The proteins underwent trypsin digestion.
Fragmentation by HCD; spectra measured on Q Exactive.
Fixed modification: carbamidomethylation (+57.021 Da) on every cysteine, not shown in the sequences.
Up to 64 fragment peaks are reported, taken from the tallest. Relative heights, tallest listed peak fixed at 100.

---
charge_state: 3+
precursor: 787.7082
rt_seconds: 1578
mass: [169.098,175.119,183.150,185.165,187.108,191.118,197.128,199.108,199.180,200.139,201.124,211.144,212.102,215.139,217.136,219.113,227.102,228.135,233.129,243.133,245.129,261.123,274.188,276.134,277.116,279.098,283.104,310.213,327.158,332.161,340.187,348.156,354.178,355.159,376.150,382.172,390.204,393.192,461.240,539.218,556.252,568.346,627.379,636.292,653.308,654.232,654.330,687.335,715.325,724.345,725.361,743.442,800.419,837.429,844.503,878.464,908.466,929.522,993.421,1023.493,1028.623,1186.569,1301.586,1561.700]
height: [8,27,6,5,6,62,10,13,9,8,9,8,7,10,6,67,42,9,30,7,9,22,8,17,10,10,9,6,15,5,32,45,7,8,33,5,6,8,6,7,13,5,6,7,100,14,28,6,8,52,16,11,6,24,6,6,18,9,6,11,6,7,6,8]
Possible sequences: {"AFELPELPYDYDALAPYMSR": "99%"}
Chemical formula: C110H157N23O33S
Intensity explained: 73%
Precursor neutral mass: 2360.103 Da
Order not fixed by the main ion series: A1-F2, P5-E6, P8-Y9, D10-Y11, M18-S19
Identified fragments: 653.31: y5, 219.11: b2, 191.12: a2, 724.35: y6, 348.16: b3, 227.10: int PE, 376.15: int PYD, 340.19: int ELP, 233.13: int PY-CO, 175.12: y1, 837.43: y7, 261.12: int PY, 908.47: y8, 327.16: y5²⁺, 199.11: int PE-CO, 556.25: y4, 1023.49: y9, 279.10: int YD, 277.12: int FE, 215.14: int EL-CO, 393.19: y3, 169.10: int AP, 715.33: int PELPYD, 211.14: int LP, 1561.70: y13, 243.13: int EL, 539.22: int PYDY, 183.15: int LP-CO, 800.42: b7, 461.24: b4, 687.34: b6, 1301.59: y11, 390.20: int FEL, 332.16: int APY